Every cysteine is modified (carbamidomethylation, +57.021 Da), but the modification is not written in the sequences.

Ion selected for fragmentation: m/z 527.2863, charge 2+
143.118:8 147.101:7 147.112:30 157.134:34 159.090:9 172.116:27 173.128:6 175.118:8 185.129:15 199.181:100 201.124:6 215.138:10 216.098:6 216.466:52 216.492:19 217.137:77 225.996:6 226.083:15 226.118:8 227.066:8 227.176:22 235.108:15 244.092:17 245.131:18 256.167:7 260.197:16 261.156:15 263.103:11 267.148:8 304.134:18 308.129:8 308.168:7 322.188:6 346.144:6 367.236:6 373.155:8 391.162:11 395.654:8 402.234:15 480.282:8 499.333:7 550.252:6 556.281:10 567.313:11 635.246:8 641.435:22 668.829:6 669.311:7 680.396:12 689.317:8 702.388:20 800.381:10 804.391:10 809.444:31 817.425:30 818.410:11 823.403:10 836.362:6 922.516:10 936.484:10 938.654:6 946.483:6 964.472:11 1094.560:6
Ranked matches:
1) MLELSGYLK - very strong
Modified residues: none; Elemental formula: C48H80N10O14S; Calculated mass: 1052.5576 Da; Backbone bonds with an ion: 7 of 8; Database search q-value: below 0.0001; Source protein: Lambda-crystallin homolog (CRYL1, Q8SPX7); Protein's organism: Bos taurus; Observed mass: 1052.558 Da; Order not fixed by the main ion series: G6-Y7
Marked peaks: 147.112 y(1) | 260.197 y(2) | 480.282 y(4) | 567.313 y(5) | 680.396 y(6) | 809.444 y(7) | 922.516 y(8) | 245.131 b(2) | 556.281 b(5)-18 | 217.137 a(2)

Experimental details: Species sampled: Bos taurus. Sample conditions: material: anterior pituitary; time: 21 weeks of age. Peptides were produced with trypsin as the protease. The peptide ions were fragmented by HCD; the mass spectrometer was Q Exactive HF.